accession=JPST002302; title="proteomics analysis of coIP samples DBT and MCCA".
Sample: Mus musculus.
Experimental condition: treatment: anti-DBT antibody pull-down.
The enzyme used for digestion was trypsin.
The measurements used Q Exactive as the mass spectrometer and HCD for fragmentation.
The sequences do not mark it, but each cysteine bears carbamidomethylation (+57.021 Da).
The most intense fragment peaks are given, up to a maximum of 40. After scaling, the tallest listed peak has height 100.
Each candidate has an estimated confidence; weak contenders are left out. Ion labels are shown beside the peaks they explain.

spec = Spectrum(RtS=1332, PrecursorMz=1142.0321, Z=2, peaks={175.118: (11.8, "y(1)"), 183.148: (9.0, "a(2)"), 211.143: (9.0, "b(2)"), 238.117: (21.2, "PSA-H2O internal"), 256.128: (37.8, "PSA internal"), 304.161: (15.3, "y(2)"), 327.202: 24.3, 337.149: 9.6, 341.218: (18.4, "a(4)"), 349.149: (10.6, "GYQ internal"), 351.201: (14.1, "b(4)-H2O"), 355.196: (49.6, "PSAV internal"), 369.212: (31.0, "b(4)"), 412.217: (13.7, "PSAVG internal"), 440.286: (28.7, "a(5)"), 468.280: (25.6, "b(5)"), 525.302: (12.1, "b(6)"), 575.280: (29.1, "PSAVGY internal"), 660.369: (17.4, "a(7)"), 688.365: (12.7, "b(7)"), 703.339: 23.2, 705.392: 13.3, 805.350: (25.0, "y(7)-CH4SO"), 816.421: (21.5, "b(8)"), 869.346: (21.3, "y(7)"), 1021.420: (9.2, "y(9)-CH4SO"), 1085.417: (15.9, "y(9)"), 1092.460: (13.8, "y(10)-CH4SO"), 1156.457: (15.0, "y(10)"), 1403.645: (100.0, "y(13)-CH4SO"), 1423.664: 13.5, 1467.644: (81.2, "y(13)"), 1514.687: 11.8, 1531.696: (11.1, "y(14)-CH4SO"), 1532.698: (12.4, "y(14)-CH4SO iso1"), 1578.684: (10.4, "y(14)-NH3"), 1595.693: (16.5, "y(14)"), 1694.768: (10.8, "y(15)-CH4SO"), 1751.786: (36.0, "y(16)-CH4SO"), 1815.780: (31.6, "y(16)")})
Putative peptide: IPSAVGYQPTLATDM(ox)GTMQ(deam)ER
Probability: 65%
Competing matches: IPSAVGYQPTLATDMGTM(ox)Q(deam)ER [30%]
Localization is not certain.